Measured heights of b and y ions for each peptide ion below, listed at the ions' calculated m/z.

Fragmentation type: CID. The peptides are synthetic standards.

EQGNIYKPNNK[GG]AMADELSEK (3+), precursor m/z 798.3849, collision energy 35
"276.16","2" y2+;
"363.19","3" y3+;
"476.27","5" y4+;
"497.23","4" y9++;
"542.26","4" b5+;
"579.78","2" b10++;
"605.31","10" y5+;
"618.30","8" y10++;
"675.32","12" y11++;
"700.85","2" b11++;
"705.32","8" b6+;
"720.34","7" y6+;
"732.34","3" y12++;
"736.37","5" b12++;
"780.87","38" y13++;
"791.38","10" y7+;
"844.92","22" y14++;
"894.92","4" b15++;
"922.42","25" y8+;
"926.45","100" y15++;
"930.47","7" b8+;
"959.44","2" b16++;
"982.99","17" y16++;
"993.46","23" y9+;
"1015.98","3" b17++;
"1040.01","6" y17++;
"1044.51","2" b9+;
"1059.50","5" b18++;
"1068.52","32" y18++;
"1124.02","4" b19++;
"1132.55","3" y19++;
"1235.59","2" y10+

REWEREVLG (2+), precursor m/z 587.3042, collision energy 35
"189.12","9" y2+;
"286.15","22" b2+;
"287.17","2" y5++;
"288.19","1" y3+;
"379.19","39" b5++;
"417.23","2" y4+;
"443.71","100" b6++;
"444.73","5" y7++;
"472.23","20" b3+;
"493.25","64" b7++;
"509.25","4" y8++;
"549.79","93" b8++;
"573.34","89" y5+;
"601.27","63" b4+;
"702.38","7" y6+;
"757.37","2" b5+;
"888.46","49" y7+;
"985.48","2" b7+;
"1017.50","28" y8+

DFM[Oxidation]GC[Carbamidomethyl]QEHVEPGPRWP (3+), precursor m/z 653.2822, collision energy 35
"263.10","2" b2+;
"355.19","22" y6++;
"410.14","7" b3+;
"467.16","2" b4+;
"511.18","2" b8++;
"537.78","3" y9++;
"555.30","5" y4+;
"560.71","4" b9++;
"602.30","4" y10++;
"612.33","7" y5+;
"625.23","42" b10++;
"627.19","5" b5+;
"666.33","5" y11++;
"673.76","1" b11++;
"702.27","4" b12++;
"709.38","44" y6+;
"746.34","5" y12++;
"755.25","2" b6+;
"774.85","100" y13++;
"828.85","1" b14++;
"838.42","5" y7+;
"848.37","49" y14++;
"884.29","2" b7+;
"921.89","4" b15++;
"937.49","2" y8+;
"1249.46","4" b10+

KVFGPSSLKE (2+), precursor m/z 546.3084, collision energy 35
"228.17","9" b2+;
"276.16","11" y2+;
"330.68","1" y6++;
"375.24","11" b3+;
"389.24","3" y3+;
"432.26","9" b4+;
"472.78","5" b9++;
"476.27","4" y4+;
"482.26","11" y9++;
"529.31","4" b5+;
"616.35","4" b6+;
"660.36","16" y6+;
"703.38","8" b7+;
"717.38","43" y7+;
"816.46","98" b8+;
"864.45","100" y8+;
"944.56","19" b9+;
"963.51","54" y9+

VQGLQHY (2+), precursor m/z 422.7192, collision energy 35
"182.08","2" y1+;
"228.13","34" b2+;
"285.16","3" b3+;
"319.14","4" y2+;
"332.18","4" b6++;
"373.19","13" y6++;
"398.24","3" b4+;
"447.20","3" y3+;
"560.28","3" y4+;
"617.30","100" y5+;
"663.36","2" b6+;
"745.36","3" y6+

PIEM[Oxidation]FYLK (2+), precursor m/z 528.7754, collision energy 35
"211.14","14" b2+;
"260.20","5" y2+;
"340.19","6" b3+;
"423.26","4" y3+;
"480.25","2" y7++;
"487.22","3" b4+;
"570.33","5" y4+;
"634.29","4" b5+;
"717.36","12" y5+;
"797.35","9" b6+;
"846.41","100" y6+;
"910.44","12" b7+;
"959.49","17" y7+

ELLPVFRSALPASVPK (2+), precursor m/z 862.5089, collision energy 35
"244.17","6" y2+;
"343.23","2" y3+;
"356.22","2" b3+;
"430.27","2" y4+;
"507.29","1" b9++;
"563.83","1" b10++;
"598.36","23" y6+;
"612.36","2" b11++;
"684.90","31" y13++;
"691.40","2" b13++;
"699.41","1" b6+;
"711.44","3" y7+;
"740.93","1" b14++;
"741.45","10" y14++;
"782.48","2" y8+;
"789.46","2" b15++;
"797.99","17" y15++;
"855.51","3" b7+;
"869.51","1" y9+;
"942.54","1" b8+;
"1013.58","6" b9+;
"1025.61","2" y10+;
"1126.66","58" b10+;
"1172.68","3" y11+;
"1223.71","2" b11+;
"1271.75","1" y12+;
"1294.75","6" b12+;
"1368.80","9" y13+;
"1381.78","8" b13+;
"1480.85","100" b14+;
"1481.88","86" y14+